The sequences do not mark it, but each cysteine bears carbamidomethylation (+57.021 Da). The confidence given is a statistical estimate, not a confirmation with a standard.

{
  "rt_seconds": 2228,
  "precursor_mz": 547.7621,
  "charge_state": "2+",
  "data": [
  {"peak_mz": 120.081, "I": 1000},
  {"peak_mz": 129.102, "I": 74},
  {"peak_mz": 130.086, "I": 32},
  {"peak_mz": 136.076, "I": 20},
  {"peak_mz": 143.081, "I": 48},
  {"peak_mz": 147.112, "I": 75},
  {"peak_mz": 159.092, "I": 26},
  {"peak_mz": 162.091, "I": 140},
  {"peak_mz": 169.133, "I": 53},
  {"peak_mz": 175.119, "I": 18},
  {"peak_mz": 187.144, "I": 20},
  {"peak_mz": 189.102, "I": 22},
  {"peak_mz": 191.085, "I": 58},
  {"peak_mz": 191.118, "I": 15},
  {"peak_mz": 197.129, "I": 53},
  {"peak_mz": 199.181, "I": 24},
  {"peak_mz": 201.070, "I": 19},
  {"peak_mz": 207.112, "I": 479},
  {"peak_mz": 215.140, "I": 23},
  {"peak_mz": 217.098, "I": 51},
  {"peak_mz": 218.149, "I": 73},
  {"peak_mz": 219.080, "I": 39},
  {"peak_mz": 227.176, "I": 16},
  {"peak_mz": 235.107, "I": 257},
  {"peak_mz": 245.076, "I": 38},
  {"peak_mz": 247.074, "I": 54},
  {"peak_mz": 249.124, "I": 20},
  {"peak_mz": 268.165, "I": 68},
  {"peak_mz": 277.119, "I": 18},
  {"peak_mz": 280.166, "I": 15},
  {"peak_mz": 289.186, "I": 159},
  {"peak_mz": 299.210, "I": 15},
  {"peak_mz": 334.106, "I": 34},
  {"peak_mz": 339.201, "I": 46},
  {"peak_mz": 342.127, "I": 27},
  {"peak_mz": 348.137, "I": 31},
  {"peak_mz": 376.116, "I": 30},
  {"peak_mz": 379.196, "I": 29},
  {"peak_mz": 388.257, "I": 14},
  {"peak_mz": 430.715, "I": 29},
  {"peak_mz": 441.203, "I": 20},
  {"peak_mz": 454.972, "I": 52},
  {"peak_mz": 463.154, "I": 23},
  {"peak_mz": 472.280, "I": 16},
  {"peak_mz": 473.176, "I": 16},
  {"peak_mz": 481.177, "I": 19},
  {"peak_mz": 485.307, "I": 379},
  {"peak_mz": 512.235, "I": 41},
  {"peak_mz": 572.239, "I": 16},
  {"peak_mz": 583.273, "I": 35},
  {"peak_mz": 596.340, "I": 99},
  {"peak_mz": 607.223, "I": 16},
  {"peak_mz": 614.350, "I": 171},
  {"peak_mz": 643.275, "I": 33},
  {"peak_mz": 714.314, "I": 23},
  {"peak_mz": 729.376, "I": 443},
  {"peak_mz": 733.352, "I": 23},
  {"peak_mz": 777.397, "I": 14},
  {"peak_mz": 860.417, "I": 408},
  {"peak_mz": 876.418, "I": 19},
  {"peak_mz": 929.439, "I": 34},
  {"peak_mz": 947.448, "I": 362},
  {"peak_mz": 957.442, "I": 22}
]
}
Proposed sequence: FSMDEPVAAK, probability 0.99
Formula: C48H75N11O16S
Calculated monoisotopic mass: 1093.5114 Da
Precursor mass error: -1.6 ppm
Matched intensity: 86%
Cleavages seen: 9 of 9
Source protein: G-protein coupled receptor family C group 5 member C (GPRC5C, Q9NQ84)
Position in protein: 343-352
Neutral mass: 1093.510 Da
What each peak is:
120.081  imm F
129.102  y_1-H2O
130.086  y_1-NH3
143.081  int(AA)
147.112  y_1
169.133  int(PV-CO)
191.085  int(SM-CO)
197.129  int(PV)
201.070  int(SM-H2O)
207.112  a_2
217.098  b_2-H2O
218.149  y_2
219.080  int(SM)
235.107  b_2
245.076  int(DE)
247.074  int(MD)
268.165  int(PVA)
289.186  y_3
334.106  int(SMD)
339.201  int(PVAA)
342.127  int(DEP)
348.137  b_3-H2O
376.116  int(MDE)
388.257  y_4
430.715  y_8 2+
481.177  b_4
485.307  y_5
596.340  y_6-H2O
614.350  y_6
729.376  y_7
860.417  y_8
929.439  y_9-H2O
947.448  y_9

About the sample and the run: Sample from Homo sapiens. Spectra were acquired by HCD fragmentation.